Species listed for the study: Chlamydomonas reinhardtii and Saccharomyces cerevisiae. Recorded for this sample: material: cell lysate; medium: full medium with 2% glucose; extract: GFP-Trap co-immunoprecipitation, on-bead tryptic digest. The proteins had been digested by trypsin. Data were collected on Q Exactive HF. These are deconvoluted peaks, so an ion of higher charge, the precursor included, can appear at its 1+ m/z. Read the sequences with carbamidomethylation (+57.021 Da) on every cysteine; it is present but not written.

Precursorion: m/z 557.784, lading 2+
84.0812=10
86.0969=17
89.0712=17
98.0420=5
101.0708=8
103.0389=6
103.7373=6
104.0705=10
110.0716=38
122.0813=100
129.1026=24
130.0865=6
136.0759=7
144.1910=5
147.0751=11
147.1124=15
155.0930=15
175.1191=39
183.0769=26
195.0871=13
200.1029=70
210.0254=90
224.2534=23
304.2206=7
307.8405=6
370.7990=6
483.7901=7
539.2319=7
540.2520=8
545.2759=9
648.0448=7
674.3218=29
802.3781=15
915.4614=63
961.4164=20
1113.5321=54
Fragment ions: y1 at 175.1191; y4 at 545.2759; y5 at 674.3218; y6 at 802.3781; y7 at 915.4614; b2 at 200.1029; b2-NH3 at 183.0769; Imm-L/I at 86.0969; Imm-Q at 101.0708
Best hit: AQLQEQNQR [0.99]
Modifications: none
Calculated mass: 1113.5527 Da
Cleavages seen: 5 of 8
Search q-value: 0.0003
Protein match: Coenzyme A biosynthesis protein 3 (CAB3, P36076)
Protein positions: 166-174
Taxon: Saccharomyces cerevisiae
Residues the ladder does not order: A1-Q2, Q6-Q8